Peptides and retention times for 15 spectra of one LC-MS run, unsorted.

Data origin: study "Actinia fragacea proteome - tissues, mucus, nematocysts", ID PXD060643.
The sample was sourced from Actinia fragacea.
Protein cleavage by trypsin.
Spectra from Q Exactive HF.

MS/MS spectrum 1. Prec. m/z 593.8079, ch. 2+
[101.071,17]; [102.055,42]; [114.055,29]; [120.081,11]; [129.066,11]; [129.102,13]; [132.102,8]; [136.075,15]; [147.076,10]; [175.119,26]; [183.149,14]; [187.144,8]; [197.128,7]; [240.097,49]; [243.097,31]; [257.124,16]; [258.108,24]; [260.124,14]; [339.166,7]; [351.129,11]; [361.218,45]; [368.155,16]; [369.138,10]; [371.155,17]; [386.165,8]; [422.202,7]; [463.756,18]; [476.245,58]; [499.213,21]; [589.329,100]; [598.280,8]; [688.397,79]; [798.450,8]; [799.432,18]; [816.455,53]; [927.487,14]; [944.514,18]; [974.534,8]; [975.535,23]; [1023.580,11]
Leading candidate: [+42.0106]-AEQQVIDSVR - high, 99%
Peak labels: y5 at 589.329; y6 at 688.397; y4 at 476.245; y7 at 816.455; internal-EQ-H2O at 240.097; y3 at 361.218; immonium E at 102.055; b2 at 243.097; b1 at 114.055; y1 at 175.119; internal-EQ at 258.108; b4 at 499.213; y8-H2O^2 at 463.756; y7-NH3 at 799.432; y8 at 944.514; immonium Q at 101.071; b3 at 371.155; internal-QQ at 257.124; internal-EQQ-H2O at 368.155; y8-NH3 at 927.487; b5 at 598.280; internal-EQQ at 386.165; y7-H2O at 798.450
Elution time: 48.3 minutes

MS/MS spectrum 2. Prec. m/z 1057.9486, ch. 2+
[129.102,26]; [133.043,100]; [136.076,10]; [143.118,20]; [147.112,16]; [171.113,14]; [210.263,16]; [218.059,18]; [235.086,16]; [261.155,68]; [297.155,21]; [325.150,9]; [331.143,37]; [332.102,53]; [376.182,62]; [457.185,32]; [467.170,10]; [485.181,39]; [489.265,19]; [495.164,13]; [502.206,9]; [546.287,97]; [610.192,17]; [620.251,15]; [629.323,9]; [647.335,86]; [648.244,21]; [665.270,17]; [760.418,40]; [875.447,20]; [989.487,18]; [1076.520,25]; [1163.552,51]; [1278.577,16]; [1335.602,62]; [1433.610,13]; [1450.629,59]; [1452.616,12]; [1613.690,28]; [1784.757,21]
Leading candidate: GLC[+57.0215]GNYDGDSSNDLTGLDNK - high, 99%
Peak labels: immonium C(cam) at 133.043; y5 at 546.287; y6 at 647.335; y2 at 261.155; y3 at 376.182; y13 at 1335.602; y14 at 1450.629; internal-C[+57.0215]GN at 332.102; y11 at 1163.552; y7 at 760.418; b5-NH3 at 485.181; b3 at 331.143; y15 at 1613.690; y1-H2O at 129.102; y10 at 1076.520; b6-NH3 at 648.244; y17 at 1784.757; a2 at 143.118; y8 at 875.447; y4 at 489.265; y9 at 989.487; internal-C[+57.0215]G at 218.059; b6 at 665.270; y12 at 1278.577; y1 at 147.112; b2 at 171.113; y14-NH3 at 1433.610; internal-C[+57.0215]GNY at 495.164; immonium Y at 136.076; y6-H2O at 629.323; b5 at 502.206
Elution time: 43.9 minutes

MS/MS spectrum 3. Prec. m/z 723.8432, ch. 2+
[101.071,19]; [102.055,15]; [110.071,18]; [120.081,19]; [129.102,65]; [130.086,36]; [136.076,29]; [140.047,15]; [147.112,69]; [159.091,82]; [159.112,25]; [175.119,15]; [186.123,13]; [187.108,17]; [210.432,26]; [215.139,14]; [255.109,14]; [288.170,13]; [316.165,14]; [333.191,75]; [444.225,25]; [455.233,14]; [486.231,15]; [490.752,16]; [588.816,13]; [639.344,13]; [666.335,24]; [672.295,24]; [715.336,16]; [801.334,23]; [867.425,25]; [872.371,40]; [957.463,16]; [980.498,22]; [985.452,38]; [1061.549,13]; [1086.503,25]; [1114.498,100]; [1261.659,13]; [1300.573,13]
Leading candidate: DRVDADEALEWK - high, 99%
Peak labels: b10 at 1114.498; immonium W at 159.091; y2 at 333.191; y1 at 147.112; y1-H2O at 129.102; b8 at 872.371; b9 at 985.452; y1-NH3 at 130.086; y3-H2O at 444.225; a10 at 1086.503; y11^2 at 666.335; b6 at 672.295; b7 at 801.334; prec-NH3^2 at 715.336; a9 at 957.463; immonium E at 102.055; b4 at 486.231; b2-NH3 at 255.109; y2-NH3 at 316.165; b11 at 1300.573
Elution time: 41.9 minutes

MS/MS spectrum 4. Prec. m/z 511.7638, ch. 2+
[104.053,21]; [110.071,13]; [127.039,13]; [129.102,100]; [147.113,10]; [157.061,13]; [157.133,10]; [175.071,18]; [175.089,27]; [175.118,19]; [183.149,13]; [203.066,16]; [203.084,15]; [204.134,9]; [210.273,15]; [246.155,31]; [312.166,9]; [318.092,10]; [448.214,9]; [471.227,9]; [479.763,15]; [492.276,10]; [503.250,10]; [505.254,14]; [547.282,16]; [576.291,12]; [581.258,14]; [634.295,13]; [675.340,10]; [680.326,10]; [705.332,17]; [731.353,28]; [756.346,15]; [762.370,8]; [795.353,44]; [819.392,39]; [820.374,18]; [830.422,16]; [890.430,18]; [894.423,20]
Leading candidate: KVDVAEM[+15.9949]SK - high, 99%
Peak labels: y1-H2O at 129.102; y7 at 795.353; y7-CH4SO at 731.353; immonium M at 104.053; y8 at 894.423; y8-CH4SO at 830.422; prec-CH4SO^2 at 479.763; y5 at 581.258; prec-NH3^2 at 503.250; y1 at 147.113; y6 at 680.326
Apparently also in the isolation window: MAGSQVSDAR (2+), giving y1 at 175.118; b2 at 203.084; y2 at 246.155; y4 at 448.214; y5 at 547.282; y6 at 675.340; y7 at 762.370; y8 at 819.392; y9 at 890.430
Elution time: 11.2 minutes

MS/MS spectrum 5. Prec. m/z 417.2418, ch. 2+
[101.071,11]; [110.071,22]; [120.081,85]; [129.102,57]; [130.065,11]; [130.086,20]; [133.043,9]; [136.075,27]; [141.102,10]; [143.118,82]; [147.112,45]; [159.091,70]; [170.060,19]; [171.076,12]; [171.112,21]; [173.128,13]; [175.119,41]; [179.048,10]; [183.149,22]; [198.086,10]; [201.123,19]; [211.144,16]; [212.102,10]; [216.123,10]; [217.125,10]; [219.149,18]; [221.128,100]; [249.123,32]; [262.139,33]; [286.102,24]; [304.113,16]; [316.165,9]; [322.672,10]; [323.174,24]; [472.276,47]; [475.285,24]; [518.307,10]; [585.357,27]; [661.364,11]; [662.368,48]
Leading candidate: TFLPIDK - fairly high, 90%
Peak labels: a2 at 221.128; immonium F at 120.081; y1-H2O at 129.102; y4 at 472.276; y1 at 147.112; y2 at 262.139; b2 at 249.123; y5 at 585.357; y1-NH3 at 130.086
Elution time: 39.4 minutes

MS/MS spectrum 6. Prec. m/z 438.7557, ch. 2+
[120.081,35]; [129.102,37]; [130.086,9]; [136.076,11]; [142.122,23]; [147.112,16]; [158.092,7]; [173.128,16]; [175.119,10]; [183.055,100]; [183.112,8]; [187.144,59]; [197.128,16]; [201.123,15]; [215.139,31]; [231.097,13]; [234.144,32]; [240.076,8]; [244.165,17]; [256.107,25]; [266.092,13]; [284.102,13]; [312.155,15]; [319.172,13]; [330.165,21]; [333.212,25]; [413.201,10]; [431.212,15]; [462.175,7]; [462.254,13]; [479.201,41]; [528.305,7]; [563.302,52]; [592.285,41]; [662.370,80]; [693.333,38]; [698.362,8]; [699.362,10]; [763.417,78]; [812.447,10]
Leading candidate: ITVTEVSK - high, 99%
Peak labels: y6 at 662.370; y7 at 763.417; a2 at 187.144; y5 at 563.302; y1-H2O at 129.102; y2 at 234.144; b2 at 215.139; y3 at 333.212; internal-VTE at 330.165; internal-TV-CO at 173.128; y1 at 147.112; b2-H2O at 197.128; internal-VTE-H2O at 312.155; internal-TV at 201.123; internal-TVTE at 431.212; y4 at 462.254; internal-TE at 231.097; y1-NH3 at 130.086; internal-TV-H2O at 183.112
Elution time: 19.7 minutes

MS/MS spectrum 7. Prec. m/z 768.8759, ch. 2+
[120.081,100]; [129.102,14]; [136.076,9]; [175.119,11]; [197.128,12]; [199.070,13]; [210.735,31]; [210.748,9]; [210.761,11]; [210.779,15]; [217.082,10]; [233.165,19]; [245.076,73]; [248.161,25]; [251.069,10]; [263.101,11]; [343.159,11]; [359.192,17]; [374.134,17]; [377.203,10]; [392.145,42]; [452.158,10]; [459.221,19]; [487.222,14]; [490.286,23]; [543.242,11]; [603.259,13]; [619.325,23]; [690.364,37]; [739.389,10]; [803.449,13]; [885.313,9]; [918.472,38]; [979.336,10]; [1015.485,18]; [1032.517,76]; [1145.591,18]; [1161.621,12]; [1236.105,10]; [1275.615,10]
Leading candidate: EDFINDLAELETK - high, 99%
Peak labels: immonium F at 120.081; y9 at 1032.517; b2 at 245.076; b3 at 392.145; y8 at 918.472; y6 at 690.364; y2 at 248.161; y4 at 490.286; y5 at 619.325; y10 at 1145.591; y9-NH3 at 1015.485; y3-H2O at 359.192; b3-H2O at 374.134; b4-H2O at 487.222; y1-H2O at 129.102; y7 at 803.449; internal-DF at 263.101; internal-IND at 343.159; y3 at 377.203; a2 at 217.082
Elution time: 71.8 minutes

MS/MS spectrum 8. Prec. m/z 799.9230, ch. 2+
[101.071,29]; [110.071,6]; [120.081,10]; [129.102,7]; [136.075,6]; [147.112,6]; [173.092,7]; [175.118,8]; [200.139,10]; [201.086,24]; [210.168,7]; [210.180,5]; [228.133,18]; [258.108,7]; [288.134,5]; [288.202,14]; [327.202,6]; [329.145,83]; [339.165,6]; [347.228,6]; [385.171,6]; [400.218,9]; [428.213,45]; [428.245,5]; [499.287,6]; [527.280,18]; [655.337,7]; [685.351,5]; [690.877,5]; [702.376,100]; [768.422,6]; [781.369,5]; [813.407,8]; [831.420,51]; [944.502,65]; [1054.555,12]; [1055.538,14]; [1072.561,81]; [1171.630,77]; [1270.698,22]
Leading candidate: AEQVVQLEPSTELR - high, 99%
Peak labels: y6 at 702.376; b3 at 329.145; y9 at 1072.561; y10 at 1171.630; y8 at 944.502; y7 at 831.420; b4 at 428.213; immonium Q at 101.071; b2 at 201.086; y11 at 1270.698; internal-QV at 228.133; b5 at 527.280; y2 at 288.202; y9-NH3 at 1055.538; y9-H2O at 1054.555; internal-QV-CO at 200.139; y3-NH3 at 400.218; y7-H2O at 813.407; y1 at 175.118; internal-EQ at 258.108; a2 at 173.092; b6 at 655.337; internal-QVV at 327.202; b7 at 768.422; a5 at 499.287; y12-H2O^2 at 690.877; y6-NH3 at 685.351
Elution time: 44.1 minutes

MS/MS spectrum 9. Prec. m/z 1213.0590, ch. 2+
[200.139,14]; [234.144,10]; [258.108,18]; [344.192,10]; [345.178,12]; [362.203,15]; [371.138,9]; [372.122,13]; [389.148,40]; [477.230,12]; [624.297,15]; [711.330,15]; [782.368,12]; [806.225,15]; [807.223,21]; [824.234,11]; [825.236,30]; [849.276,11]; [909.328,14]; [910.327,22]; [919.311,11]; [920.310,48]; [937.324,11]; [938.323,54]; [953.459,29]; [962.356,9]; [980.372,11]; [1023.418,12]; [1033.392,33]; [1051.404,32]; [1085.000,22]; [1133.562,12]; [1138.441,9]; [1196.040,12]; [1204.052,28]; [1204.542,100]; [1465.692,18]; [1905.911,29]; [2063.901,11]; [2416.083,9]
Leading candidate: QEMMPETLPDRSEVASFDQSK - high, 99%
Peak labels: prec-NH3^2 at 1204.542; b3 at 389.148; y17^2 at 953.459; y17 at 1905.911; prec-H2O^2 at 1204.052; b2 at 258.108; y13 at 1465.692; y5 at 624.297; y3 at 362.203; y6 at 711.330; b3-NH3 at 372.122; y3-NH3 at 345.178; y7 at 782.368; y4 at 477.230; b18 at 2063.901; y3-H2O at 344.192; y2 at 234.144; b3-H2O at 371.138
Elution time: 49.7 minutes

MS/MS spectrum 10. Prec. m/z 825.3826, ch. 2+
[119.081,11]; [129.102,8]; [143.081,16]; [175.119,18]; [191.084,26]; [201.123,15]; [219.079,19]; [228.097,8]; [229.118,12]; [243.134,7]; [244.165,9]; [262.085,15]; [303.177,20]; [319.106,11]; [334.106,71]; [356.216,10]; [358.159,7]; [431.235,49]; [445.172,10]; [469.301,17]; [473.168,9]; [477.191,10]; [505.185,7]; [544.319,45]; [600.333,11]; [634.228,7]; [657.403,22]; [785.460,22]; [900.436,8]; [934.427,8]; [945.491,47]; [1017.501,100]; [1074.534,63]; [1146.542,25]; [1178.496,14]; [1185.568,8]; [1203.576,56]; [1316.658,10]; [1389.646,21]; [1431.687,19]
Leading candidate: SMDLEEC[+57.0215]QIIQQR - high, 99%
Peak labels: b3 at 334.106; y8 at 1074.534; y9 at 1203.576; y3 at 431.235; y7 at 945.491; y4 at 544.319; a2 at 191.084; y6 at 785.460; y5 at 657.403; y2 at 303.177; b2 at 219.079; y11 at 1431.687; y1 at 175.119; internal-DL-CO at 201.123; internal-DL at 229.118; y10 at 1316.658; y9-H2O at 1185.568; internal-LE at 243.134; internal-DLE at 358.159
Elution time: 45.9 minutes

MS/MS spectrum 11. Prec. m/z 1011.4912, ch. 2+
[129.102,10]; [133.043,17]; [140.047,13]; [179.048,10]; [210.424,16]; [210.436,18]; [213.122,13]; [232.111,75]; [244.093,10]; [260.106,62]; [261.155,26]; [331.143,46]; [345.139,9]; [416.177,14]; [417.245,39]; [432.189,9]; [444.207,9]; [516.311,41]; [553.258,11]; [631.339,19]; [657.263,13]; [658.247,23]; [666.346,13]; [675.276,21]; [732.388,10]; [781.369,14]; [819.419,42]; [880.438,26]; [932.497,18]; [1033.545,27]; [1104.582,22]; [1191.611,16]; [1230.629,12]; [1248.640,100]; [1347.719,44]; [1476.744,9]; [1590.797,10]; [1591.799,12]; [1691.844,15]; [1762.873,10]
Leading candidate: C[+57.0215]VATNEVGSATLSTDVGVNK - high, 99%
Peak labels: y13 at 1248.640; a2 at 232.111; b2 at 260.106; b3 at 331.143; y14 at 1347.719; y8 at 819.419; y5 at 516.311; y4 at 417.245; y10 at 1033.545; y2 at 261.155; b6-NH3 at 658.247; y11 at 1104.582; b6 at 675.276; y6 at 631.339; y9 at 932.497; a1 at 133.043; y12 at 1191.611; y17 at 1691.844; internal-ATNE at 416.177; b6-H2O at 657.263; y13-H2O at 1230.629; y16 M+1 at 1591.799; y18 at 1762.873; y16 at 1590.797; y1-H2O at 129.102; y7 at 732.388; internal-NE at 244.093; b4 at 432.189; internal-TNEV at 444.207; y15 at 1476.744; internal-TNE at 345.139
Elution time: 41.4 minutes

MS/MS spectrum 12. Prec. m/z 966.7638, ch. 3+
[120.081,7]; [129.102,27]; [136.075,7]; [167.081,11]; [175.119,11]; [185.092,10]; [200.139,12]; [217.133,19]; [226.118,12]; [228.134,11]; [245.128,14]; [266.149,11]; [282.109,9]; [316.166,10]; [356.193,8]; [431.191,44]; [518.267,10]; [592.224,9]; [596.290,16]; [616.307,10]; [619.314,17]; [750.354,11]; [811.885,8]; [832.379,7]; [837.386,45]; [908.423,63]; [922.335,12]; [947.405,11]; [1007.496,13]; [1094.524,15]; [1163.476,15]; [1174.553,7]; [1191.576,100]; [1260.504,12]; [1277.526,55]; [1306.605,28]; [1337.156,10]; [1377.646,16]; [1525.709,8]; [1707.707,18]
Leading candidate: [+42.0106]-ANKPYTDDSENPFADPSVASMTSNAAR - high, 99%
Peak labels: y12 at 1191.576; y9 at 908.423; b11 at 1277.526; y8 at 837.386; internal-PFAD at 431.191; y13 at 1306.605; internal-PF-CO at 217.133; b15 at 1707.707; y6 at 619.314; y12^2 at 596.290; y14 at 1377.646; b10 at 1163.476; y11 at 1094.524; internal-PF at 245.128; y10 at 1007.496; b11-NH3 at 1260.504; y1 at 175.119; b8 at 947.405; y7 at 750.354; internal-PS-H2O at 167.081; y5 at 518.267; internal-PFA at 316.166; internal-PS at 185.092; b5 at 616.307; internal-PYTDD at 592.224; b3 at 356.193; immonium F at 120.081; immonium Y at 136.075; b7 at 832.379; y12-NH3 at 1174.553
Elution time: 58.9 minutes

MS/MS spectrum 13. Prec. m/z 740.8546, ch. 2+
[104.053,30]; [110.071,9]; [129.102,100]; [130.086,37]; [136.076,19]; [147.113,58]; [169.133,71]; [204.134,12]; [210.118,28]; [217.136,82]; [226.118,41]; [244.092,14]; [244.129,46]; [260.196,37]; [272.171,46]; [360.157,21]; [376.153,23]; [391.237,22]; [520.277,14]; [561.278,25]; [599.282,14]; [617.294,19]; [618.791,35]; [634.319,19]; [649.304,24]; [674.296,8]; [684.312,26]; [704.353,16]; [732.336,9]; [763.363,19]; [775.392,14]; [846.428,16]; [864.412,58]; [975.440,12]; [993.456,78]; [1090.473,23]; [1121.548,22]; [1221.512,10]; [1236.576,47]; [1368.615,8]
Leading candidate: LMDKETENEMLK - high, 99%
Peak labels: y1-H2O at 129.102; a2 at 217.136; y8 at 993.456; y1 at 147.113; y7 at 864.412; y10 at 1236.576; internal-DK at 244.129; y1-NH3 at 130.086; y2 at 260.196; y10^2 at 618.791; immonium M at 104.053; y11^2 at 684.312; y9^2 at 561.278; b9 at 1090.473; y9 at 1121.548; y3 at 391.237; b3 at 360.157; y6 at 763.363; b5 at 617.294; y5 at 634.319; b5-H2O at 599.282; y4 at 520.277; internal-EN at 244.092; y8-H2O at 975.440; b10 at 1221.512; prec-NH3^2 at 732.336
Elution time: 26.8 minutes

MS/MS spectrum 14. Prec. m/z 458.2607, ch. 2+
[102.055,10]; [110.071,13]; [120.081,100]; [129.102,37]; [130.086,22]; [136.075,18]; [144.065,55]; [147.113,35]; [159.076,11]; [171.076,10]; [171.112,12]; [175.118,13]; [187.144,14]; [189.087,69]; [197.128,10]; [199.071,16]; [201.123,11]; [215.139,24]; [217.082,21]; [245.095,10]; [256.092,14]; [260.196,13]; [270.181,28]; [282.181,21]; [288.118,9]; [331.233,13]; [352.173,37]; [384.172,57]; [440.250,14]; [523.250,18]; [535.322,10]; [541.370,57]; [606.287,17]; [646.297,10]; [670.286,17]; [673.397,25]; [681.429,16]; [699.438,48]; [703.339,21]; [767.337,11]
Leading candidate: DTGTPLAIK - high, 99%
Peak labels: a2 at 189.087; y5 at 541.370; y7 at 699.438; y1-H2O at 129.102; y1 at 147.113; y1-NH3 at 130.086; b2 at 217.082; internal-PLA at 282.181; y7-H2O at 681.429; b2-H2O at 199.071; b3-H2O at 256.092; y2 at 260.196; y3 at 331.233
Elution time: 30.7 minutes

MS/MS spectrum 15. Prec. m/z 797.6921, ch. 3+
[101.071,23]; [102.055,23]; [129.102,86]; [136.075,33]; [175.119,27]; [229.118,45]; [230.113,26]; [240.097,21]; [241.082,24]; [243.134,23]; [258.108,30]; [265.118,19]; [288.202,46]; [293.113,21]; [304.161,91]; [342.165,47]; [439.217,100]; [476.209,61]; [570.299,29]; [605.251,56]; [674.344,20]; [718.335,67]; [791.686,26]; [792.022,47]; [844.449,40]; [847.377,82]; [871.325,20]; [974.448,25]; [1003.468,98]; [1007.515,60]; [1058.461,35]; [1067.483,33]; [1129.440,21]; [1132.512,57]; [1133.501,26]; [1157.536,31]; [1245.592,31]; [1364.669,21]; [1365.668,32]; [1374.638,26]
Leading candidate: QEADGEC[+57.0215]VKELEGVELEGDER - high, 99%
Peak labels: y9 at 1003.468; y2 at 304.161; y7 at 847.377; y6 at 718.335; y4 at 476.209; y10 at 1132.512; y5 at 605.251; prec-NH3^3 at 792.022; internal-VE at 229.118; y19^2 at 1067.483; y11 at 1245.592; b2 at 258.108; y1 at 175.119; y12 at 1374.638; a2 at 230.113; prec-H2O^3 at 791.686; y17^2 at 974.448; b2-NH3 at 241.082; internal-EL at 243.134; immonium E at 102.055; a1 at 101.071; b2-H2O at 240.097; b10-NH3 at 1129.440; b8-H2O at 871.325
Elution time: 45.2 minutes